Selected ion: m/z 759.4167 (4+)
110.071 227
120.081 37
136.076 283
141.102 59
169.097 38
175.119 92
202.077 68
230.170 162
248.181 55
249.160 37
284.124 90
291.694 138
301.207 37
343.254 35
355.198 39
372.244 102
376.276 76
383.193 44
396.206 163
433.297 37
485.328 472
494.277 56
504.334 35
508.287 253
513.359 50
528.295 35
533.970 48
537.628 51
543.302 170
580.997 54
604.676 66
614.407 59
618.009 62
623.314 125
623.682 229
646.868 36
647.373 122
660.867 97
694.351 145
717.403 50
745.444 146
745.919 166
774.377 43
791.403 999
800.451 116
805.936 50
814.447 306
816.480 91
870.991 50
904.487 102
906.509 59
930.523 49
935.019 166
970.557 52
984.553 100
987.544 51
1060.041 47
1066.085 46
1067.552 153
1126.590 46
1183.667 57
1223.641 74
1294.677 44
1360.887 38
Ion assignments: 175.119 (y1), 508.287 (y4), 623.314 (y5), 694.351 (y6), 791.403 (y7), 396.206 (y7^2+), 904.487 (y8), 1067.552 (y9), 1223.641 (y11), 1294.677 (y12), 301.207 (b1), 372.244 (b2), 485.328 (b3), 745.444 (b5), 816.480 (b6), 930.523 (b7), 987.544 (b8), 1183.667 (b10), 660.867 (b11^2+), 717.403 (b12^2+), 745.919 (b13^2+), 814.447 (b14^2+), 543.302 (b14^3+), 870.991 (b15^2+), 580.997 (b15^3+), 906.509 (b16^2+), 604.676 (b16^3+), 935.019 (b17^2+), 623.682 (b17^3+), 984.553 (b18^2+), 1066.085 (b19^2+), 774.377 (y7-NH3), 805.936 (b14-NH3^2+), 141.102 (int PA-CO), 169.097 (int PA), 284.124 (int PAD), 383.193 (int PADV), 110.071 (imm(H)), 136.076 (imm(Y)), 230.170 (whole tag)
ID: (tmt)-AALPYANGPVHIGHLAGVYIPADVYAR
ID confidence: 99%
Modified residues: a TMT 6/10/11-plex tag on the N-terminus
Share of listed intensity explained: 81%
Measured neutral mass: 3033.638 Da
Cleavage: one end was not made by the enzyme

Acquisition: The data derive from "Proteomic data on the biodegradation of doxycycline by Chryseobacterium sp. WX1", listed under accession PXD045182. The analysed material came from Chryseobacterium sp. P567. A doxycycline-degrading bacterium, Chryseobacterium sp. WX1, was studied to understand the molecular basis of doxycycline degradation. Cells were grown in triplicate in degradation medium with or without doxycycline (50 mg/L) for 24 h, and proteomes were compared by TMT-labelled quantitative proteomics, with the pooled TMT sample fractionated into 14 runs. Sample conditions: strain: WX1; material: cells; time: 24 h; medium: doxycycline degradation medium. Digestion: trypsin. Instrument used: Orbitrap Exploris 480. Fragmentation used: HCD.